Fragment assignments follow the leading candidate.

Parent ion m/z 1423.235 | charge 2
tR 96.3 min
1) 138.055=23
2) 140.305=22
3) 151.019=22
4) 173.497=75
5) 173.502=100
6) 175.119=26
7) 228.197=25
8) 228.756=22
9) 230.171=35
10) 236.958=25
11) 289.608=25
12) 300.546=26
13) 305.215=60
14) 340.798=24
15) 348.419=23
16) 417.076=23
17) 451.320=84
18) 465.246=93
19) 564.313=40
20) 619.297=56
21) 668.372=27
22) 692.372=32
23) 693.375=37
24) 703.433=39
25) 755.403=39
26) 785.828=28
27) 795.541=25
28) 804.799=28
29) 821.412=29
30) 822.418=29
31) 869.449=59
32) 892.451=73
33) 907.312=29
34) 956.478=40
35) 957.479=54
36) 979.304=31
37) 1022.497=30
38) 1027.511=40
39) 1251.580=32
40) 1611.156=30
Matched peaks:
451.320 y1
668.372 y3
755.403 y4
869.449 y5
956.478 y6
1027.511 y7
465.246 b1
564.313 b2
692.372 b3
821.412 b4
892.451 b5
1251.580 b8
305.215 tag ion
822.418 b4 iso1
Leading candidate: [TMTpro]-C[Carbamidomethyl]VQEAEETLLIDIASNSGC[Carbamidomethyl]K[TMTpro] (prob. 99%)
Modifications: a TMTpro tag on the N-terminus, carbamidomethylation on C1, carbamidomethylation on C19 and a TMTpro tag on K20
Calculated monoisotopic mass: 2844.4494 Da
Intensity explained: 43%
Backbone bonds with an ion: 12 of 19
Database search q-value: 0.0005
Organism: Rattus norvegicus
Order taken from the database: E6-T8, L9-I13, G18-C19

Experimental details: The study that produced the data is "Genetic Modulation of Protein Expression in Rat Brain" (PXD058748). Sample from Rattus norvegicus. Digest: trypsin. MS instrument: Orbitrap Fusion | fragmentation: HCD.